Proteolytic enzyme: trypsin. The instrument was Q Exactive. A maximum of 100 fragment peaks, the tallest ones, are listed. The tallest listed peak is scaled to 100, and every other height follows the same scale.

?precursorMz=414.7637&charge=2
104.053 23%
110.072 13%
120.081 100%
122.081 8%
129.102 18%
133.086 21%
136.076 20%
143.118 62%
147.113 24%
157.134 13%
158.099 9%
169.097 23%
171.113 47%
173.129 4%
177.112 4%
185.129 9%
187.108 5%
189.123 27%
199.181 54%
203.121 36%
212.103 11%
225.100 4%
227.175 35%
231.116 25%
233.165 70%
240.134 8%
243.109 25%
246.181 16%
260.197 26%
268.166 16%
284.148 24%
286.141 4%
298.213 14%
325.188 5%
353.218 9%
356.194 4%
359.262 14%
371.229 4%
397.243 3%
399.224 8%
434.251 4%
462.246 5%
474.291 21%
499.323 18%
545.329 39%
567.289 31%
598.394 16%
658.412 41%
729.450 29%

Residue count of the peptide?
The peptide has 8 residues.

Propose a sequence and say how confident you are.
VAIAN(+0.98)VLK 0.99

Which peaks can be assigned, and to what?
147.11	y(1)
260.20	y(2)
359.26	y(3)
474.29	y(4)
545.33	y(5)
658.41	y(6)
729.45	y(7)
171.11	b(2)
129.10	y(1)-H2O
143.12	a(2)
286.14	int. AN(+0.98)V
399.22	int. IAN(+0.98)V

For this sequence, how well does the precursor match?
Computed m/z 414.7631, giving +1.4 ppm error.